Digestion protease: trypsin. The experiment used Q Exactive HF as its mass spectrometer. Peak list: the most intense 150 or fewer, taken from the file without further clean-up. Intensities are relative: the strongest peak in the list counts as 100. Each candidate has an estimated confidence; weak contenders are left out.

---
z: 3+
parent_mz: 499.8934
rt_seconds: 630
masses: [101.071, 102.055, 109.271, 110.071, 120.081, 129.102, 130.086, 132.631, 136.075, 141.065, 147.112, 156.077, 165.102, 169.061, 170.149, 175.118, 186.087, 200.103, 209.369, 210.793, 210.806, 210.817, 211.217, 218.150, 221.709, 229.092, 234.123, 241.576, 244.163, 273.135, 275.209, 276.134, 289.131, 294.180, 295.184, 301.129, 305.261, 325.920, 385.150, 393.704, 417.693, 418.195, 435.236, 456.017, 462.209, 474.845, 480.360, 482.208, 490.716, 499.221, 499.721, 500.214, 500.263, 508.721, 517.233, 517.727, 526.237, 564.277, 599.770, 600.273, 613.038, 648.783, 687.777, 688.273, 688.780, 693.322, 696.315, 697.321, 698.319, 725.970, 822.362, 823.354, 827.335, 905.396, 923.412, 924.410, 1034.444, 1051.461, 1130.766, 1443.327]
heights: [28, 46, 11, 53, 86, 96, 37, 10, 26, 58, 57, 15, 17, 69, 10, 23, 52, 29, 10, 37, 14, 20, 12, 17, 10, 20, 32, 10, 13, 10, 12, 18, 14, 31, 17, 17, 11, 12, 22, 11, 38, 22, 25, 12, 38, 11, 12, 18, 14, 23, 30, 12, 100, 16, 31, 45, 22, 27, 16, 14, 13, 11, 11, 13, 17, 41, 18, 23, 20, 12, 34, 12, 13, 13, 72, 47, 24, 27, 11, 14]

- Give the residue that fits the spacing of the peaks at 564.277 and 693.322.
  Observed difference: 129.045. Matching residue: glutamate (E). Residue mass: 129.043.

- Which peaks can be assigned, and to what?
  147.112,y1
275.209,y2
435.236,y3
564.277,y4
693.322,y5
822.362,y6
923.412,y7
462.209,y7 2+
1051.461,y8
526.237,y8 2+
599.770,y9 2+
186.087,b2
129.102,y1-H2O
130.086,y1-NH3
905.396,y7-H2O
1034.444,y8-NH3
517.233,y8-H2O 2+
517.727,y8-NH3 2+
169.061,b2-NH3
229.092,internal NN
276.134,internal FQ
289.131,internal C[Carbamidomethyl]K
101.071,imm(Q)
102.055,imm(E)
120.081,imm(F)
600.273,y9 2+ isotope
924.410,y7 isotope

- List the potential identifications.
  ANNFQTEEEC[Carbamidomethyl]KK
Confidence in the match: 0.99

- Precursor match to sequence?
  A theoretical m/z of 499.8928 puts the error at +1.2 ppm.

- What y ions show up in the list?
  y1, y2, y3, y4, y5, y6, y7, y8 and y9.

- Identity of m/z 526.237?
  At m/z 526.237 the ion is y8 2+, which denotes the last 8 residues (QTEEECKK), charge 2+.